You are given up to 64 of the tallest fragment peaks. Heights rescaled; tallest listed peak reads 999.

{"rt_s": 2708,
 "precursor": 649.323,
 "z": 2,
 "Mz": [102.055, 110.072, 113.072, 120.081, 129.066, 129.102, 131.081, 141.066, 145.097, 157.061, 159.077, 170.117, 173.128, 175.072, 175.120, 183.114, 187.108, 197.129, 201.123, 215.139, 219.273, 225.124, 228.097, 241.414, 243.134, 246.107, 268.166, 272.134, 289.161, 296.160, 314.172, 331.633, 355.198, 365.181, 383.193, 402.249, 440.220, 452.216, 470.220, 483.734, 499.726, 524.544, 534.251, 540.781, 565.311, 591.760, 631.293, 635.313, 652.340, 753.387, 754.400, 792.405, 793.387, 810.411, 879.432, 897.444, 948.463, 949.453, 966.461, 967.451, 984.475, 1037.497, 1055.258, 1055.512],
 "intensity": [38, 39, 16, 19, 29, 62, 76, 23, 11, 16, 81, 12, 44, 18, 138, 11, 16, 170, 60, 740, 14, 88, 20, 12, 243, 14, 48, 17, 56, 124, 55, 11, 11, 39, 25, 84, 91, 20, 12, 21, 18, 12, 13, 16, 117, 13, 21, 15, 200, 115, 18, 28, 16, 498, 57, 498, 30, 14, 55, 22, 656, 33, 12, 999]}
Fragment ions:
1055.512,y10
215.139,a2
984.475,y9
810.411,y7
897.444,y8
243.134,b2
652.340,y5
175.120,y1
296.160,b3-H2O
565.311,y4
753.387,y6
440.220,y8-H2O 2+
225.124,b2-H2O
402.249,y3
159.077,internal-AS
131.081,internal-AS-CO
879.432,y8-H2O
289.161,y2
314.172,b3
966.461,y9-H2O
102.055,a1
1037.497,y10-H2O
792.405,y7-H2O
383.193,b4-H2O
141.066,internal-AS-H2O
967.451,y9-NH3
483.734,y9-H2O 2+
228.097,internal-ASS-H2O
175.072,internal-SS
272.134,y2-NH3
157.061,internal-SS-H2O
793.387,y7-NH3
635.313,y5-NH3
246.107,internal-ASS
470.220,b5-H2O
Likeliest peptide: EIASSGTSYLNR
ID confidence: almost certain
Share of listed intensity explained: 87% | Backbone bonds with an ion: 10 of 11 | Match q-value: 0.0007 | Protein: Regulator of nonsense transcripts 1 (UPF1, Q92900) | Position in protein: 767-778 | Organism: Homo sapiens | Precursor neutral mass: 1296.631 Da

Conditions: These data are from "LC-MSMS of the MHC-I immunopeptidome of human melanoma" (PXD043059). The sample analysed here came from Homo sapiens. Sample conditions: extract: MHC class I immunoprecipitated peptides. Digestion enzyme: none used. Instrument for these spectra: orbitrap.